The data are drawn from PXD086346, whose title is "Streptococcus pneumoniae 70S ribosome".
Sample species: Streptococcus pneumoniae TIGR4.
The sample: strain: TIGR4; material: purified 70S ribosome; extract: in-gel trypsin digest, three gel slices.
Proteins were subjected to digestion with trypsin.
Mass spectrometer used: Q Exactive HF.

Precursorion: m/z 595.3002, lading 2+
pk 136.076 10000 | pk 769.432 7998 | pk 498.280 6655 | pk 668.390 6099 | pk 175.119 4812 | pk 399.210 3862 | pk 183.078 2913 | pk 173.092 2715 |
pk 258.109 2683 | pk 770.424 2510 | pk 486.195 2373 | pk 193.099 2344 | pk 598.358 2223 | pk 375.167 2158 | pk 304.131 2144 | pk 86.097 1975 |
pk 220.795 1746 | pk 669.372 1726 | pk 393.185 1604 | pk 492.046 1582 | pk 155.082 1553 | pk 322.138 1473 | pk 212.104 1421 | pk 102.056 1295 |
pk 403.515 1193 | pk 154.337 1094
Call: EAGYTAVVSHR (99%)
Calculated mass: 1188.5887 Da; Error: -2.4 ppm; Matched intensity: 67%; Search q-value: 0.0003; Measured neutral mass: 1188.586 Da; Order taken from the database: E1-G3, A6-V7, S9-H10
Identified fragments:
| m/z | ion |
|---|---|
| 102.056 | a1 |
| 136.076 | imm(Y) |
| 173.092 | a2 |
| 175.119 | y1 |
| 183.078 | b2-H2O |
| 258.109 | b3 |
| 304.131 | internal-GYT-H2O |
| 322.138 | internal-GYT |
| 399.210 | y3 |
| 498.280 | y4 |
| 668.390 | y6 |
| 769.432 | y7 |